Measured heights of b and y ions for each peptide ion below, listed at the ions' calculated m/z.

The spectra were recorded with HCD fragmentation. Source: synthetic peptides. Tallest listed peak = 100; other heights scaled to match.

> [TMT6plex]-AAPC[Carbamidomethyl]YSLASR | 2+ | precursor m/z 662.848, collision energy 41
	productMz: 175.119 i: 62 ann: y1+
	productMz: 262.151 i: 11 ann: y2+
	productMz: 301.207 i: 100 ann: b1+
	productMz: 333.188 i: 11 ann: y3+
	productMz: 372.244 i: 81 ann: b2+
	productMz: 446.272 i: 9 ann: y4+
	productMz: 469.297 i: 4 ann: b3+
	productMz: 477.229 i: 2 ann: y8++
	productMz: 533.304 i: 11 ann: y5+
	productMz: 629.328 i: 54 ann: b4+
	productMz: 696.367 i: 15 ann: y6+
	productMz: 792.391 i: 18 ann: b5+
	productMz: 856.398 i: 11 ann: y7+
	productMz: 879.423 i: 34 ann: b6+
	productMz: 953.451 i: 47 ann: y8+
	productMz: 992.507 i: 7 ann: b7+
	productMz: 1024.488 i: 22 ann: y9+
	productMz: 1063.544 i: 3 ann: b8+

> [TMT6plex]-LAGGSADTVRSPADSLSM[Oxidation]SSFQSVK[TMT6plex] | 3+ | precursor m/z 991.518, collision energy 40
	productMz: 343.254 i: 58 ann: b1+
	productMz: 376.276 i: 86 ann: y1+
	productMz: 414.291 i: 26 ann: b2+
	productMz: 471.313 i: 11 ann: b3+
	productMz: 475.344 i: 26 ann: y2+
	productMz: 528.334 i: 11 ann: b4+
	productMz: 562.376 i: 41 ann: y3+
	productMz: 579.327 i: 15 ann: b10++
	productMz: 615.366 i: 14 ann: b5+
	productMz: 622.843 i: 7 ann: b11++
	productMz: 686.403 i: 10 ann: b6+
	productMz: 690.435 i: 19 ann: y4+
	productMz: 706.888 i: 4 ann: b13++
	productMz: 764.402 i: 100 ann: b14++
	productMz: 801.430 i: 60 ann: b7+
	productMz: 807.918 i: 18 ann: b15++
	productMz: 837.503 i: 13 ann: y5+
	productMz: 864.460 i: 9 ann: b16++
	productMz: 902.478 i: 26 ann: b8+
	productMz: 907.976 i: 10 ann: b17++
	productMz: 908.453 i: 4 ann: y15++
	productMz: 924.535 i: 23 ann: y6+
	productMz: 986.504 i: 6 ann: y16++
	productMz: 1001.547 i: 18 ann: b9+
	productMz: 1011.567 i: 17 ann: y7+
	productMz: 1527.797 i: 8 ann: b14+

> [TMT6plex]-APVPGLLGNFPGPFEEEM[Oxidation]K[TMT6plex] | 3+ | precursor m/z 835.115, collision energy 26
	productMz: 301.207 i: 2 ann: b1+
	productMz: 376.276 i: 3 ann: y1+
	productMz: 497.328 i: 29 ann: b3+
	productMz: 523.311 i: 3 ann: y2+
	productMz: 577.784 i: 12 ann: y7++
	productMz: 606.294 i: 2 ann: y8++
	productMz: 651.403 i: 8 ann: b5+
	productMz: 652.354 i: 4 ann: y3+
	productMz: 654.821 i: 100 ann: y9++
	productMz: 728.355 i: 14 ann: y10++
	productMz: 764.487 i: 20 ann: b6+
	productMz: 781.396 i: 5 ann: y4+
	productMz: 785.376 i: 1 ann: y11++
	productMz: 870.429 i: 1 ann: y13++
	productMz: 877.571 i: 10 ann: b7+
	productMz: 910.439 i: 4 ann: y5+
	productMz: 934.592 i: 6 ann: b8+
	productMz: 1004.008 i: 1 ann: y16++
	productMz: 1048.635 i: 13 ann: b9+
	productMz: 1154.560 i: 4 ann: y7+
	productMz: 1195.704 i: 24 ann: b10+
	productMz: 1211.582 i: 6 ann: y8+
	productMz: 1308.634 i: 35 ann: y9+
	productMz: 1349.778 i: 1 ann: b12+

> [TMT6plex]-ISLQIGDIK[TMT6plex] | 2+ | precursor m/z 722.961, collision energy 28
	productMz: 343.254 i: 46 ann: b1+
	productMz: 376.276 i: 28 ann: y1+
	productMz: 430.286 i: 14 ann: b2+
	productMz: 489.360 i: 100 ann: y2+
	productMz: 543.370 i: 18 ann: b3+
	productMz: 604.387 i: 5 ann: y3+
	productMz: 661.408 i: 34 ann: y4+
	productMz: 671.429 i: 26 ann: b4+
	productMz: 774.492 i: 19 ann: y5+
	productMz: 784.513 i: 22 ann: b5+
	productMz: 841.534 i: 4 ann: b6+
	productMz: 902.551 i: 9 ann: y6+
	productMz: 956.561 i: 48 ann: b7+
	productMz: 1069.646 i: 9 ann: b8+
	productMz: 1102.667 i: 20 ann: y8+

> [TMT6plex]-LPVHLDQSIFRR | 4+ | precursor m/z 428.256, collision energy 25
	productMz: 175.119 i: 6 ann: y1+
	productMz: 338.721 i: 32 ann: b4++
	productMz: 343.254 i: 37 ann: b1+
	productMz: 391.216 i: 50 ann: y9+++
	productMz: 395.263 i: 3 ann: b5++
	productMz: 403.735 i: 30 ann: y6++
	productMz: 440.307 i: 3 ann: b2+
	productMz: 452.776 i: 10 ann: b6++
	productMz: 456.590 i: 4 ann: y11+++
	productMz: 461.249 i: 39 ann: y7++
	productMz: 478.288 i: 3 ann: y3+
	productMz: 512.635 i: 2 ann: b11+++
	productMz: 516.806 i: 3 ann: b7++
	productMz: 517.791 i: 100 ann: y8++
	productMz: 539.375 i: 64 ann: b3+
	productMz: 560.322 i: 6 ann: b8++
	productMz: 586.320 i: 38 ann: y9++
	productMz: 635.854 i: 2 ann: y10++
	productMz: 676.434 i: 3 ann: b4+
	productMz: 684.381 i: 2 ann: y11++

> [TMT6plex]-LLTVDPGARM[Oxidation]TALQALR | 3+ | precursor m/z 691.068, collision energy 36
	productMz: 175.119 i: 9 ann: y1+
	productMz: 343.254 i: 13 ann: b1+
	productMz: 456.338 i: 9 ann: b2+
	productMz: 557.386 i: 8 ann: b3+
	productMz: 650.861 i: 62 ann: y12++
	productMz: 656.454 i: 6 ann: b4+
	productMz: 671.420 i: 8 ann: y6+
	productMz: 771.481 i: 100 ann: b5+
	productMz: 925.556 i: 4 ann: b7+

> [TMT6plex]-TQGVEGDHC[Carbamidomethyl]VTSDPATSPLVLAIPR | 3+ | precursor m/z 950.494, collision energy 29
	productMz: 175.119 i: 7 ann: y1+
	productMz: 272.172 i: 9 ann: y2+
	productMz: 331.218 i: 4 ann: b1+
	productMz: 385.256 i: 3 ann: y3+
	productMz: 456.293 i: 4 ann: y4+
	productMz: 459.276 i: 3 ann: b2+
	productMz: 516.298 i: 3 ann: b3+
	productMz: 527.262 i: 25 ann: b8++
	productMz: 569.377 i: 12 ann: y5+
	productMz: 607.277 i: 43 ann: b9++
	productMz: 615.366 i: 7 ann: b4+
	productMz: 656.811 i: 23 ann: b10++
	productMz: 668.445 i: 3 ann: y6+
	productMz: 707.335 i: 9 ann: b11++
	productMz: 744.409 i: 10 ann: b5+
	productMz: 750.851 i: 4 ann: b12++
	productMz: 801.430 i: 3 ann: b6+
	productMz: 808.365 i: 51 ann: b13++
	productMz: 878.582 i: 20 ann: y8+
	productMz: 892.410 i: 4 ann: b15++
	productMz: 916.457 i: 39 ann: b7+
	productMz: 965.614 i: 13 ann: y9+
	productMz: 986.449 i: 1 ann: b17++
	productMz: 1053.516 i: 13 ann: b8+
	productMz: 1066.662 i: 14 ann: y10+
	productMz: 1137.699 i: 9 ann: y11+
	productMz: 1196.102 i: 1 ann: y23++
	productMz: 1197.594 i: 3 ann: b21++
	productMz: 1213.547 i: 3 ann: b9+
	productMz: 1234.752 i: 100 ann: y12+
	productMz: 1349.779 i: 13 ann: y13+
	productMz: 1436.811 i: 17 ann: y14+
	productMz: 1537.858 i: 20 ann: y15+
	productMz: 1615.722 i: 4 ann: b13+
	productMz: 1636.927 i: 4 ann: y16+
	productMz: 1796.958 i: 3 ann: y17+

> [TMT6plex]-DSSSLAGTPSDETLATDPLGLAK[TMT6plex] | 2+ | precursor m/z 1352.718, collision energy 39
	productMz: 345.197 i: 14 ann: b1+
	productMz: 376.276 i: 30 ann: y1+
	productMz: 432.229 i: 8 ann: b2+
	productMz: 447.313 i: 20 ann: y2+
	productMz: 519.261 i: 8 ann: b3+
	productMz: 560.397 i: 8 ann: y3+
	productMz: 606.293 i: 25 ann: b4+
	productMz: 617.418 i: 24 ann: y4+
	productMz: 719.377 i: 30 ann: b5+
	productMz: 730.502 i: 6 ann: y5+
	productMz: 790.414 i: 30 ann: b6+
	productMz: 827.555 i: 100 ann: y6+
	productMz: 847.436 i: 21 ann: b7+
	productMz: 942.582 i: 6 ann: y7+
	productMz: 948.484 i: 29 ann: b8+
	productMz: 1043.630 i: 9 ann: y8+
	productMz: 1114.667 i: 6 ann: y9+
	productMz: 1247.595 i: 8 ann: b11+
	productMz: 1376.638 i: 3 ann: b12+

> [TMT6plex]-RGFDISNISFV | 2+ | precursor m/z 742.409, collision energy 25
	productMz: 265.155 i: 29 ann: y2+
	productMz: 510.277 i: 43 ann: b7++
	productMz: 566.819 i: 71 ann: b8++
	productMz: 610.335 i: 100 ann: b9++
	productMz: 683.869 i: 86 ann: b10++
	productMz: 705.388 i: 43 ann: b4+
	productMz: 1132.631 i: 14 ann: b8+
	productMz: 1219.663 i: 14 ann: b9+

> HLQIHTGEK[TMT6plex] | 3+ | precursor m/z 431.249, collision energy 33
	productMz: 251.150 i: 53 ann: b2+
	productMz: 315.180 i: 41 ann: b5++
	productMz: 332.197 i: 6 ann: y4++
	productMz: 365.703 i: 15 ann: b6++
	productMz: 376.276 i: 57 ann: y1+
	productMz: 379.209 i: 42 ann: b3+
	productMz: 400.727 i: 26 ann: y5++
	productMz: 492.293 i: 56 ann: b4+
	productMz: 505.318 i: 29 ann: y2+
	productMz: 521.298 i: 8 ann: y7++
	productMz: 562.340 i: 100 ann: y3+
	productMz: 577.840 i: 24 ann: y8++
	productMz: 629.352 i: 9 ann: b5+
	productMz: 663.387 i: 88 ann: y4+
	productMz: 800.446 i: 11 ann: y5+

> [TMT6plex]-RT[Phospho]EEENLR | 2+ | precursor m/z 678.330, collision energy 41
	productMz: 175.119 i: 100 ann: y1+
	productMz: 288.203 i: 12 ann: y2+
	productMz: 386.271 i: 28 ann: b1+
	productMz: 402.246 i: 38 ann: y3+
	productMz: 531.289 i: 28 ann: y4+
	productMz: 660.331 i: 22 ann: y5+
	productMz: 789.374 i: 26 ann: y6+

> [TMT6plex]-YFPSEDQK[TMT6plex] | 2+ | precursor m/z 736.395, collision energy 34
	productMz: 376.276 i: 22 ann: y1+
	productMz: 393.234 i: 100 ann: b1+
	productMz: 466.748 i: 8 ann: y6++
	productMz: 504.334 i: 92 ann: y2+
	productMz: 540.302 i: 96 ann: b2+
	productMz: 619.361 i: 19 ann: y3+
	productMz: 637.355 i: 2 ann: b3+
	productMz: 724.387 i: 5 ann: b4+
	productMz: 748.404 i: 8 ann: y4+
	productMz: 835.436 i: 11 ann: y5+
	productMz: 853.429 i: 9 ann: b5+
	productMz: 932.489 i: 96 ann: y6+
	productMz: 968.456 i: 47 ann: b6+
	productMz: 1079.557 i: 39 ann: y7+
	productMz: 1096.515 i: 6 ann: b7+

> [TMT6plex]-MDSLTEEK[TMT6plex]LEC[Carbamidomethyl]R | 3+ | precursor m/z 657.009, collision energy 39
	productMz: 175.119 i: 38 ann: y1+
	productMz: 335.150 i: 100 ann: y2+
	productMz: 361.211 i: 18 ann: b1+
	productMz: 464.192 i: 7 ann: y3+
	productMz: 467.771 i: 24 ann: y5++
	productMz: 476.238 i: 55 ann: b2+
	productMz: 532.292 i: 20 ann: y6++
	productMz: 563.270 i: 28 ann: b3+
	productMz: 577.276 i: 9 ann: y4+
	productMz: 596.813 i: 5 ann: y7++
	productMz: 647.337 i: 8 ann: y8++
	productMz: 676.354 i: 22 ann: b4+
	productMz: 696.876 i: 33 ann: b8++
	productMz: 703.879 i: 5 ann: y9++
	productMz: 747.395 i: 34 ann: y10++
	productMz: 753.418 i: 14 ann: b9++
	productMz: 777.401 i: 10 ann: b5+
	productMz: 804.909 i: 13 ann: y11++
	productMz: 817.939 i: 27 ann: b10++
	productMz: 897.955 i: 20 ann: b11++
	productMz: 906.444 i: 79 ann: b6+
	productMz: 934.534 i: 2 ann: y5+
	productMz: 1035.487 i: 8 ann: b7+
	productMz: 1063.577 i: 2 ann: y6+
	productMz: 1192.619 i: 3 ann: y7+
	productMz: 1293.667 i: 3 ann: y8+